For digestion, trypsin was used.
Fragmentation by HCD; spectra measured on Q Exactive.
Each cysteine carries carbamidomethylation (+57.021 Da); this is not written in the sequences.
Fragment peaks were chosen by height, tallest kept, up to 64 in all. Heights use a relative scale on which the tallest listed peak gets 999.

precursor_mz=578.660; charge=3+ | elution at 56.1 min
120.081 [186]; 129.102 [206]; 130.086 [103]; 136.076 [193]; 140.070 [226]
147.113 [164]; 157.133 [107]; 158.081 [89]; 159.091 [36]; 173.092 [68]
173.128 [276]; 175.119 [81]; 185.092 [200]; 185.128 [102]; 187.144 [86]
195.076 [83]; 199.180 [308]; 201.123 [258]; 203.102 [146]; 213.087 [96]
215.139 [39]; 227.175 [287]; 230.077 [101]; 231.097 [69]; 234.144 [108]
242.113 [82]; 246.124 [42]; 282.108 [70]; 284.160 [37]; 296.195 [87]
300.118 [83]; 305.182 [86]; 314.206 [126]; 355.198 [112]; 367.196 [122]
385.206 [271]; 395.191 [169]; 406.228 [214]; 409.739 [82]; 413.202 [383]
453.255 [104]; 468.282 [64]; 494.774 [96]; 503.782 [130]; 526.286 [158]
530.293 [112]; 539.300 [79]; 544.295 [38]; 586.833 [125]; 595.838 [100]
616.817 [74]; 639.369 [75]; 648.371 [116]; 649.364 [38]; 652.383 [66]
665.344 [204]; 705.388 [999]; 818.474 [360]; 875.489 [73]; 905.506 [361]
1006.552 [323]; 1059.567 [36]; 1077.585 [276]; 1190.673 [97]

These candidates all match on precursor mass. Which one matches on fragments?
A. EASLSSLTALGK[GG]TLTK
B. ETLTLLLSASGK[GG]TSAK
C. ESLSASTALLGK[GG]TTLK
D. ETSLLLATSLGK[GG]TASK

Candidate D. b and y ions matched: 1 for A, 6 for B, 1 for C and 19 for D.

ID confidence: 99%
Peak labels:
* 129.102 = y1-H2O
* 130.086 = y1-NH3
* 147.113 = y1
* 157.133 = int. LA-CO
* 173.092 = int. AT
* 173.128 = int. SL-CO
* 185.128 = int. LA
* 199.180 = int. LL-CO
* 201.123 = int. SL
* 203.102 = a2
* 213.087 = b2-H2O
* 227.175 = int. LL
* 231.097 = b2
* 234.144 = y2
* 296.195 = int. SLL-H2O
* 300.118 = b3-H2O
* 305.182 = y3
* 314.206 = int. SLL
* 406.228 = y4
* 409.739 = y7++
* 413.202 = b4-H2O
* 453.255 = y8++
* 494.774 = y9-H2O++
* 503.782 = y9++
* 526.286 = b5-H2O
* 530.293 = y10-H2O++
* 539.300 = y10++
* 544.295 = b5
* 586.833 = y11-H2O++
* 595.838 = y11++
* 639.369 = b6-H2O
* 648.371 = y5
* 652.383 = y12++
* 705.388 = y6
* 818.474 = y7
* 905.506 = y8
* 1006.552 = y9
* 1059.567 = y10-H2O
* 1077.585 = y10
* 1190.673 = y11